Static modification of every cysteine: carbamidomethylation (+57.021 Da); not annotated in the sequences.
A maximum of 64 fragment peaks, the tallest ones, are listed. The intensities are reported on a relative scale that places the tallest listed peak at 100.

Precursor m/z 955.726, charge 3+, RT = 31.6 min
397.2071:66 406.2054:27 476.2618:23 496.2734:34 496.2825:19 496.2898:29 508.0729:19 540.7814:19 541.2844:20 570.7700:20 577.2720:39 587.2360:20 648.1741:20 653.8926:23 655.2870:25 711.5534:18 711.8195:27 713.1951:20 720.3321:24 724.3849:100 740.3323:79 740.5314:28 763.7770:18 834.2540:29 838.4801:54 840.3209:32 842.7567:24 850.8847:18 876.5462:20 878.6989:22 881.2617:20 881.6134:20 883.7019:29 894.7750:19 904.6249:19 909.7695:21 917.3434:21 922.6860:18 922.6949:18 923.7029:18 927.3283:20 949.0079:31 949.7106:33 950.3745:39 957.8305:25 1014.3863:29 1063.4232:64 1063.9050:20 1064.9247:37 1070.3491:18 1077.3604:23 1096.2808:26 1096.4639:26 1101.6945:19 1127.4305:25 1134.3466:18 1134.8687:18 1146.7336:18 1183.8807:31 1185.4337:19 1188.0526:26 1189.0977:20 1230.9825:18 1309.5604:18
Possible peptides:
1. LDVKS[+79.9663]IDDEDVDENEDDVYGNSSGR [0.60]
Precursor neutral mass: 2864.156 Da
Peaks accounted for: y4 (406.21); y6 (577.27); b11++ (655.29); y7 (740.33); precursor-H2O+++ (949.71); y17++ (950.37); b18++ (1063.42); b11 (1309.56)

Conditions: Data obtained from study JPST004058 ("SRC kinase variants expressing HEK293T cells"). This one is from Homo sapiens. Sample details: strain: HEK293T; material: cell lysate; extract: TiO2 phosphopeptide enrichment; genotype: GFP only (control). Proteins were proteolysed with trypsin.